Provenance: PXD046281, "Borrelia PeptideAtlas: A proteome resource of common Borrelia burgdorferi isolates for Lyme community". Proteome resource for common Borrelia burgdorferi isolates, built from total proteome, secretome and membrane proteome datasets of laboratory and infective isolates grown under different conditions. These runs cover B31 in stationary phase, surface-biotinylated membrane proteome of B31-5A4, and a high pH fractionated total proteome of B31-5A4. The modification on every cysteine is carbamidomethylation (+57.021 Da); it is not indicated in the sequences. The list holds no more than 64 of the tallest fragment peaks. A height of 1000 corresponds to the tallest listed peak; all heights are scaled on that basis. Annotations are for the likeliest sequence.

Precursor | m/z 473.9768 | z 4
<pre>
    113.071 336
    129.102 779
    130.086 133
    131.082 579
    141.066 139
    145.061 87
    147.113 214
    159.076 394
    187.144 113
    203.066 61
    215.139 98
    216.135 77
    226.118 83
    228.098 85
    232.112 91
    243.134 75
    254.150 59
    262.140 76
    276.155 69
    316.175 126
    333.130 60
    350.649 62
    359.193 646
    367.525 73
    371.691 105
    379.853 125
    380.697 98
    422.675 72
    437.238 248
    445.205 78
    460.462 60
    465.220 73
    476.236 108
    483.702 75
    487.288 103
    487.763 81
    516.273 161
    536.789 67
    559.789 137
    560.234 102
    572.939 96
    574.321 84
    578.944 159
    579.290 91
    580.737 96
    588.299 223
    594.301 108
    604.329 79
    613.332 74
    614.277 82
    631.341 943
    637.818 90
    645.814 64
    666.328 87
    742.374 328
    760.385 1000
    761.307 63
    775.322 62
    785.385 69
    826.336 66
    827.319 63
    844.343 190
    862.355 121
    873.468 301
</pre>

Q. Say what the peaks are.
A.
147.113	y1 +K
262.140	y2 +D
359.193	y3 +P
487.288	y4 +K
574.321	y5 +S
631.341	y6 +G
316.175	y6^2
760.385	y7 +E
380.697	y7^2
873.468	y8 +L
437.238	y8^2
487.763	y9^2 +T
516.273	y10^2 +G
559.789	y11^2 +S
588.299	y12^2 +G
645.814	y13^2 +N[Deamidated]
578.944	y17^3
159.076	b2 +GT
775.322	b8
862.355	b9 +S
129.102	y1-H2O
130.086	y1-NH3
613.332	y6-H2O
742.374	y7-H2O
371.691	y7-H2O^2
579.290	y12-H2O^2
141.066	b2-H2O
228.098	b3-H2O
350.649	b7-H2O^2
844.343	b9-H2O
422.675	b9-H2O^2
131.082	a2
145.061	int. GS
187.144	int. TL-CO
203.066	int. SD
215.139	int. TL
216.135	int. SK
243.134	int. LE
445.205	int. SDKN

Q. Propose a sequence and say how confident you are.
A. GTSDKNN[Deamidated]GSGTLEGSKPDK
P(correct): 95%

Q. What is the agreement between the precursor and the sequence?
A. m/z (calc) = 473.9763; error = +1.1 ppm.

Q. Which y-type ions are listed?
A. y1, y2, y3, y4, y5, y6, y7, y8, y9, y10, y11, y12, y13 and y17.

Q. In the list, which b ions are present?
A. b2, b8 and b9.

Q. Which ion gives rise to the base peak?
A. m/z 760.385 is labelled y7, which refers to the last 7 residues (EGSKPDK), charge 1+.